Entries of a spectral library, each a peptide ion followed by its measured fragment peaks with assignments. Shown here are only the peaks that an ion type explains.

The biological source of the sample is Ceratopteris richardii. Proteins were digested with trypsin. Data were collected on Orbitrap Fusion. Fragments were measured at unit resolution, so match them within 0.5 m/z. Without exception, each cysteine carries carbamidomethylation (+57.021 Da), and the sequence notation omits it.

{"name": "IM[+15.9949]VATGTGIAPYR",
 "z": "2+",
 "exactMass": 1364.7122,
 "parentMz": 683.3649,
 "msms": {"674.49": [100, "precursor-H2O(2+)"], "506.37": [62, "y4"], "435.25": [51, "y3"], "1105.58": [42, "y11"], "935.50": [33, "y9"], "834.46": [31, "y8"], "842.51": [27, "b9-H2O"], "1006.52": [26, "y10"], "676.52": [22, "y6"], "913.47": [22, "b10-H2O"], "777.45": [15, "y7"], "860.37": [15, "b9"], "431.22": [15, "b4"], "261.21": [14, "b2"], "360.08": [13, "b3"], "504.31": [12, "a5"], "835.47": [12, "y8+i"], "1106.71": [11, "y11+i"], "619.36": [11, "y5"], "589.40": [10, "b6"]}}
Assignment confidence: 99%